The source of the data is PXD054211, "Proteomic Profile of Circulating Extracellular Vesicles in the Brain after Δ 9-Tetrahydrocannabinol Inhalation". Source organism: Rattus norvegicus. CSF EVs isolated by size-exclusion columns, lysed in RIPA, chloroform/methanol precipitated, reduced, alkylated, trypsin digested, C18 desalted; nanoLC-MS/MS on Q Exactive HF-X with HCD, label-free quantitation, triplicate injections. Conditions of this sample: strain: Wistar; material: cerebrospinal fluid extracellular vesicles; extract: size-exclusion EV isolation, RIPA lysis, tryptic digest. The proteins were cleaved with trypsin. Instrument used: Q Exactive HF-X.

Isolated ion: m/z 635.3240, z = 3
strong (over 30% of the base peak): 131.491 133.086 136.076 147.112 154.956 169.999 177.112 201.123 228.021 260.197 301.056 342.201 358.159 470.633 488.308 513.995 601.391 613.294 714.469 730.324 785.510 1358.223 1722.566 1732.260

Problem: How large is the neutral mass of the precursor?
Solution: Evaluating 3 × (m/z − 1.00728) gives 1902.950 Da.

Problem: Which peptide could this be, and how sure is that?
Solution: {"IEDLGDSMEEALILDIK": 0.99}

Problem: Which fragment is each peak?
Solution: 147.112: y1, 260.197: y2, 488.308: y4, 601.391: y5, 714.469: y6, 785.510: y7, 358.159: b3, 730.324: b7, 342.201: int ILD

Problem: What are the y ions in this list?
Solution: y1, y2, y4, y5, y6 and y7.

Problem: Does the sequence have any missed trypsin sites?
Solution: Zero missed sites.

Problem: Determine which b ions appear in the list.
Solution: b3 and b7.